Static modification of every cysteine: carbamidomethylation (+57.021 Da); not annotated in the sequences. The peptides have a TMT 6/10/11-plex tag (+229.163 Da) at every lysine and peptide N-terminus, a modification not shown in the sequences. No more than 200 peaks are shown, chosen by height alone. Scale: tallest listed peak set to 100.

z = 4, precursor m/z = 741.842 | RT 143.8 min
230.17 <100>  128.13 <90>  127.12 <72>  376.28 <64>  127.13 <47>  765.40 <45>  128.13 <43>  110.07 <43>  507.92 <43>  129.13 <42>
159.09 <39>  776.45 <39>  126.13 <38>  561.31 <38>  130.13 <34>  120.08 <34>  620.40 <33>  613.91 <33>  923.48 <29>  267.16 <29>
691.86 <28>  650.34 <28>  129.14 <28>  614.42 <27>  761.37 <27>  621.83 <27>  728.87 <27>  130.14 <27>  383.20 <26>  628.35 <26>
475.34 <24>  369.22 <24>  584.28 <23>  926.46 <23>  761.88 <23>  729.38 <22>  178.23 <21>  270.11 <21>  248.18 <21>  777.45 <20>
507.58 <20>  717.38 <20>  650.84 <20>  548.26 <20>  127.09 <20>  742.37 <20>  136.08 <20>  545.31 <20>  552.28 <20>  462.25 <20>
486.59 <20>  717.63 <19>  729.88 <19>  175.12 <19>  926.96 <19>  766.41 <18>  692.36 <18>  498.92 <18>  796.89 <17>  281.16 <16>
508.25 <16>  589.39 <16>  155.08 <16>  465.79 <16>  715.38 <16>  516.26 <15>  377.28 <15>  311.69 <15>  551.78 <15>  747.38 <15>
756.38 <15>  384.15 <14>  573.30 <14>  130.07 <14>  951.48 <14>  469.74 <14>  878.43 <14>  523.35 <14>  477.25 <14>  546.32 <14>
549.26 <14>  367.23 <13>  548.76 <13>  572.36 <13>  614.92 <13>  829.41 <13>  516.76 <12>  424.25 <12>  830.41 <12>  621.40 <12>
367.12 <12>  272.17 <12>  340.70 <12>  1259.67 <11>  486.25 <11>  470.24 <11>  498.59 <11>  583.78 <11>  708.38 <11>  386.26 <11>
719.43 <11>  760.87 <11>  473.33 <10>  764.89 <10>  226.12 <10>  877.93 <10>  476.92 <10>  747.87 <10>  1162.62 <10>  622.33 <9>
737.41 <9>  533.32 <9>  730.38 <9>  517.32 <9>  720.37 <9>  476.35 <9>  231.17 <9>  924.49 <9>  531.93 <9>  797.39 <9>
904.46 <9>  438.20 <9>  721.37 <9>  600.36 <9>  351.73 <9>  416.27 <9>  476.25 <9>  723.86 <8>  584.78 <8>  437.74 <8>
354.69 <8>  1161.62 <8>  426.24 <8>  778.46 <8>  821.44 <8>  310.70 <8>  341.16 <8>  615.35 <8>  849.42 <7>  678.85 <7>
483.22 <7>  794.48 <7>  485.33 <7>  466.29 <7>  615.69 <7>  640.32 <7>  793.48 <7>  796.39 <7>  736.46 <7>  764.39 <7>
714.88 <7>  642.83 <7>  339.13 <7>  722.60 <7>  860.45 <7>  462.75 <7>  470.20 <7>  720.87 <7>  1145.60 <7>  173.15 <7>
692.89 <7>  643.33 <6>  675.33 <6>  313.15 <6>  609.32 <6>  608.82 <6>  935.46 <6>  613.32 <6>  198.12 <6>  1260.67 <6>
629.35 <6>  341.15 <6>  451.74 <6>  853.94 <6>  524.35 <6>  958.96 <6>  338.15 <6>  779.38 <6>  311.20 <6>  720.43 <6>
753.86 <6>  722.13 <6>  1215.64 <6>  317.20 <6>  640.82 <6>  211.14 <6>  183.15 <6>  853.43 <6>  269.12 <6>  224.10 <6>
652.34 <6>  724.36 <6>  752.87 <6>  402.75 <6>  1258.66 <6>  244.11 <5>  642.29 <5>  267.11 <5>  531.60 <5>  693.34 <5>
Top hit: HGHFGWPGWEM[+15.9949]GPPGNWS[+79.9663]PRPPR - 99%
Modified residues: oxidation on M11 and phosphorylation on S18
Molecular formula: C131[13C]4H184N38[15N]O34PS
Calculated monoisotopic mass: 2963.3431 Da
Intensity explained: 36%
Protein's organism: Mus musculus
Neutral mass: 2963.339 Da
Order taken from the database: P7-S18, P19-R20
Fragment ions:
230.17: whole tag
128.13: reporter
127.12: reporter
127.13: reporter
765.40: b5
128.13: reporter
110.07: Imm-H
129.13: reporter
159.09: Imm-W
126.13: reporter
561.31: b3
130.13: reporter
120.08: Imm-F
923.48: a6
650.34: y12-H3PO4++
129.14: reporter
621.83: y11-H3PO4++
130.14: reporter
383.20: b5++
369.22: y3
650.84: y12-H3PO4++ 13C
175.12: y1
766.41: b5 13C
281.16: b3++
311.69: y5++
573.30: y10-H3PO4++
951.48: b6
367.23: b1
424.25: b2
272.17: y2
708.38: b4
622.33: y11-H3PO4++ 13C
533.32: a3
231.17: whole tag 13C
924.49: a6 13C
476.25: b6++
723.86: y13-H3PO4++
354.69: b4++
341.16: GWP internal
470.20: PGWE internal
1145.60: y10-H3PO4
269.12: PGN internal
724.36: y13-H3PO4++ 13C

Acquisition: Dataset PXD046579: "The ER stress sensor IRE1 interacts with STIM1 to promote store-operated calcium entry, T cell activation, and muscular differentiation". In terms of species, the sample is from Mus musculus. Conditions of this sample: strain: mouse embryonic fibroblasts; material: cells; medium: 25 mM glucose medium; extract: Fe-NTA phosphopeptide enrichment; mixed genotypes: IRE1 knockout and IRE1 knockout with IRE1-HA re-expression. enzyme=trypsin. Mass spectrometer Orbitrap Fusion Lumos, fragmentation HCD.